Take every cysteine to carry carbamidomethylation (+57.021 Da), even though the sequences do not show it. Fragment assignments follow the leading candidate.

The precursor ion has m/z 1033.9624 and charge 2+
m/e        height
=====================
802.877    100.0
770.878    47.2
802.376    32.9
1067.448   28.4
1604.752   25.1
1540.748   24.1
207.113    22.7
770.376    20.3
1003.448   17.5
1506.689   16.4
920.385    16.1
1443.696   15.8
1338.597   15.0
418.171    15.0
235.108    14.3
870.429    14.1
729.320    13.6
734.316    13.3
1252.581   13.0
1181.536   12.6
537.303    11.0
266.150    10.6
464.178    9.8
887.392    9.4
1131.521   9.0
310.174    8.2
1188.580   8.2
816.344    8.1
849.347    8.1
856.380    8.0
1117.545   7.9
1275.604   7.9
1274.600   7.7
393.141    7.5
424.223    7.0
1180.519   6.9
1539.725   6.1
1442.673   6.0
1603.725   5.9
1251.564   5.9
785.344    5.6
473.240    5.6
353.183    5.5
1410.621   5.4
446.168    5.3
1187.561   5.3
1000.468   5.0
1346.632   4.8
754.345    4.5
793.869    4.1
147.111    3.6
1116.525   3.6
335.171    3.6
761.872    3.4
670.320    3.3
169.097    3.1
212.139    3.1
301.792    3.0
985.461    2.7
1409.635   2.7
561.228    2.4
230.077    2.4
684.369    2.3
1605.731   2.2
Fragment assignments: y1 at 147.111, y2 at 310.174, y3 at 473.240, y5 at 734.316, y6 at 849.347, y7 at 920.385, y8 at 1067.448, y9 at 1180.519, y10 at 1251.564, y11 at 1338.597, y12 at 1409.635, y13 at 1506.689, y14 at 1603.725, y14++ at 802.376, b2 at 235.108, b5 at 464.178, b6 at 561.228, b8 at 729.320, b9 at 816.344, b10 at 887.392, b11 at 1000.468, y5-CH4SO at 670.320, y6-CH4SO at 785.344, y7-CH4SO at 856.380, y8-CH4SO at 1003.448, y11-CH4SO at 1274.600, y14-CH4SO++ at 770.376, y14-NH3++ at 793.869, b5-H2O at 446.168, a2 at 207.113, int GGD at 230.077, int PPA at 266.150, int PPAS at 353.183, int YGGD at 393.141, int PPASAI at 537.303, y11-CH4SO 13C at 1275.604
Putative IDs:
1. AYGGDPPASAIFADNM[Oxidation]YYK, probability 0.99
Modifications: oxidation on M16; Formula: C94H131N21O30S; Monoisotopic mass: 2065.9091 Da; Mass error: +0.5 ppm; Matched intensity: 51%; Bond coverage: 14 of 18; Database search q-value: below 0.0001; From protein: Amidohydrolase-related domain-containing protein (SMACR_09539, A0A8S9A0V4); Protein's organism: Sordaria macrospora; Observed mass: 2065.910 Da

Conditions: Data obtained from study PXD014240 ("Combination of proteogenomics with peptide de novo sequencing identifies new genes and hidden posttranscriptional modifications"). Organism(s): Sordaria macrospora. Recorded for this sample: strain: R19027 (wild type); genotype: wild type; genome: PRJNA391581; material: mycelium; time: 7 days; medium: BMM liquid medium; method: trypsin digestion, pH 8. Enzymatic digestion was performed using trypsin.